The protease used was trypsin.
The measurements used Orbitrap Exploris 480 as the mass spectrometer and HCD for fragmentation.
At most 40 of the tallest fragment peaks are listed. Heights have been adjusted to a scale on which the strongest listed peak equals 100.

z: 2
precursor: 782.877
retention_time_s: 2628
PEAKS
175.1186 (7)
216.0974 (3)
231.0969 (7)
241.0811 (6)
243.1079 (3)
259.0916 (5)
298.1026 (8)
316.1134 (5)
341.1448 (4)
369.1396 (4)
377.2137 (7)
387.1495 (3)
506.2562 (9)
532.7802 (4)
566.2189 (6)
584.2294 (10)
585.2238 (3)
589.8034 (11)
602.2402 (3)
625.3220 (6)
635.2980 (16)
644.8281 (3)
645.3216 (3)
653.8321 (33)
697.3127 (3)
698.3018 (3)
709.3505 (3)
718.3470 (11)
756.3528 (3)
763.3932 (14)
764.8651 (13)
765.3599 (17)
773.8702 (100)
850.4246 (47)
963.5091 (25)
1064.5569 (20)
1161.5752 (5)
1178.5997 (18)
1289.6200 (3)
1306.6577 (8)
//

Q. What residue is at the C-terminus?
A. Residue: arginine (R).

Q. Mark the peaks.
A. y1 (175.1186) | y3 (377.2137) | y4 (506.2562) | y5 (635.2980) | y6 (763.3932) | y7 (850.4246) | y8 (963.5091) | y9 (1064.5569) | y9^2+ (532.7802) | y10 (1178.5997) | y10^2+ (589.8034) | y11^2+ (625.3220) | y12 (1306.6577) | y12^2+ (653.8321) | y13^2+ (718.3470) | b2 (259.0916) | b3 (316.1134) | b4 (387.1495) | b6 (602.2402) | y10-NH3 (1161.5752) | y12-NH3 (1289.6200) | y12-H2O^2+ (644.8281) | y12-NH3^2+ (645.3216) | y13-H2O^2+ (709.3505) | b2-H2O (241.0811) | b3-H2O (298.1026) | b4-H2O (369.1396) | b6-H2O (584.2294) | b7-H2O (697.3127) | b7-NH3 (698.3018) | a2 (231.0969) | p-H2O^2+ (773.8702) | int NT (216.0974) | int GAN (243.1079)

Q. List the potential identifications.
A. EEGANTLSKEETTR [99%]

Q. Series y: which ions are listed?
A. y1, y3, y4, y5, y6, y7, y8, y9, y10, y11, y12 and y13.